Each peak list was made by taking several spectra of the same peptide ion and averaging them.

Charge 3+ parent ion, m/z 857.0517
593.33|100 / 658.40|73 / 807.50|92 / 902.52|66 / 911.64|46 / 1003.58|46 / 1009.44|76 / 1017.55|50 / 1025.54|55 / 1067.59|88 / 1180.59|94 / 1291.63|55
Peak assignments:
593.33,y5
658.40,b6
807.50,y7
902.52,b8
1009.44,y9
1180.59,y11
Proposed sequence: VHPQPVDENMNQNGDSVDTM(ox)IGR
Assignment confidence: fairly confident
Molecular formula: C103H165N33O40S2 | Cleavages seen: 6 of 22

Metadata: This one is from Zea mays. Which fragmentation method? HCD. The fragment scans are low resolution (about ±0.5 m/z).